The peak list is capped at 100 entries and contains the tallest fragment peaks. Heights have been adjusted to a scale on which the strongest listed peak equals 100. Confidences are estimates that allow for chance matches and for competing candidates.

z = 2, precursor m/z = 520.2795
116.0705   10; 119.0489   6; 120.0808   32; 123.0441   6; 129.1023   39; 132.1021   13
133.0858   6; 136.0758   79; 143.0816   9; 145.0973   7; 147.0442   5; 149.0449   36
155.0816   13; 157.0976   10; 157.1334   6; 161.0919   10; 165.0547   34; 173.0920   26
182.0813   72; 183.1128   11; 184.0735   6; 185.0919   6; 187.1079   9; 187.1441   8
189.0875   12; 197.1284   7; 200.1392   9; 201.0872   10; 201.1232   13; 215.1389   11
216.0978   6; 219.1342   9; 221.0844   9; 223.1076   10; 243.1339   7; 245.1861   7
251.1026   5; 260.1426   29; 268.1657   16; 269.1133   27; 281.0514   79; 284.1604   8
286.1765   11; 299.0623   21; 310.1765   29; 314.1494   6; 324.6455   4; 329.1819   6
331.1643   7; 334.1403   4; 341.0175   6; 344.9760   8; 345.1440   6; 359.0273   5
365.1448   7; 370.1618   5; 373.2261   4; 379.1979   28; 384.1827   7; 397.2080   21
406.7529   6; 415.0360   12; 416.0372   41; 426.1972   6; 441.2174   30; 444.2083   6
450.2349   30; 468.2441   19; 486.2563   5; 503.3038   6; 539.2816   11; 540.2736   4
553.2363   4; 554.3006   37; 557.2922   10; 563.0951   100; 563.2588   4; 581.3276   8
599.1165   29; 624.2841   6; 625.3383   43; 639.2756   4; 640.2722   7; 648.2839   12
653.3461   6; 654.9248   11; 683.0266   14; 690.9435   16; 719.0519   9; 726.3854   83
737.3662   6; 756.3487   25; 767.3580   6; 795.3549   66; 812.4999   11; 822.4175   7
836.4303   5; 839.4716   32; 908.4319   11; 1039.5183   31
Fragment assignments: 182.0813 is y1 +Y; 310.1765 is y2 +K; 441.2174 is y3 +M; 554.3006 is y4 +I; 625.3383 is y5 +A; 726.3854 is y6 +T; 839.4716 is y7 +I; 201.0872 is b2 +EA; 486.2563 is b5 +ITA; 397.2080 is b4-H2O; 468.2441 is b5-H2O; 581.3276 is b6-H2O; 173.0920 is a2; 286.1765 is a3; 373.2261 is internal IMK; 136.0758 is Y immonium
Best candidate: EAITAIMKY
P(correct): 99%
Mods: none | Chemical formula: C47H78N10O14S | Theoretical neutral mass: 1038.5420 Da | Error: +2.4 ppm | Intensity explained: 30% | Organism: Homo sapiens

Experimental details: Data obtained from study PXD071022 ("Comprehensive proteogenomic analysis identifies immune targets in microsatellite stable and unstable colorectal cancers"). This sample is of Homo sapiens origin. Experimental condition: material: primary tumor tissue (colon); clinical group: colorectal adenocarcinoma; extract: HLA class I peptides (W6/32 immunoprecipitation). Prep note: protease digestion skipped. Acquired on Orbitrap Ascend.